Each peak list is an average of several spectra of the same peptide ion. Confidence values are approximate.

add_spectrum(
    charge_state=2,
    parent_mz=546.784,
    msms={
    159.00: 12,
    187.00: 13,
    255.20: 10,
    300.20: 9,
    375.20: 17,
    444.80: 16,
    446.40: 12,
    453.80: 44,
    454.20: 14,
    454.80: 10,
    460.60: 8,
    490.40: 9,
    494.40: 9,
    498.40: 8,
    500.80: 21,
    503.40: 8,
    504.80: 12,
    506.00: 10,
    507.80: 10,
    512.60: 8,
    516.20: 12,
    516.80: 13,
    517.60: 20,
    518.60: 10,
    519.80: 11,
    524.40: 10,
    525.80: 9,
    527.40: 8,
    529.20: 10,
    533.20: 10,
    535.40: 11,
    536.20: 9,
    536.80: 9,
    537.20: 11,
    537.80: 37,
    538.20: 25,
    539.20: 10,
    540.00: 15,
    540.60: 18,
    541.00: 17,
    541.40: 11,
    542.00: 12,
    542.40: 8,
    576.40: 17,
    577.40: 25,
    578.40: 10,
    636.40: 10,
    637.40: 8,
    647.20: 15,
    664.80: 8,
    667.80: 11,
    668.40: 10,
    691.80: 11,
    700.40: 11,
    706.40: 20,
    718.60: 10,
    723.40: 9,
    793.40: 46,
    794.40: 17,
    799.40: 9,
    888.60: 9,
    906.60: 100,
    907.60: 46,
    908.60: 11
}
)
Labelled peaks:
y3+ +VEK 375.20
y4+ +A 446.40
y5+ +M 577.40
y6+ +E 706.40
y7+ +S 793.40
y8+ +L 906.60
y8++ 453.80
y9++ +V 503.40
b2+ +SV 187.00
b3+ +L 300.20
b5+ +SE 516.20
b6+ +M 647.20
b5-H2O+ 498.40
b7-H2O+ 700.40
b8-H2O+ 799.40
a2+ 159.00
precursor-H2O++ 537.80
y5+ 13C 578.40
y7+ 13C 794.40
y8+ 13C 907.60
Proposed peptide: SVLSEMAVEK (prob. 99%)
Modified residues: none | Elemental formula: C46H81N11O17S | Calculated monoisotopic mass: 1091.5533 Da | Explained intensity: 48% | Order not fixed by the main ion series: V8-K10

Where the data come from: The biological material was derived from Danio rerio. Precursor fragmentation: CID. Fragment tolerance: 0.5 m/z.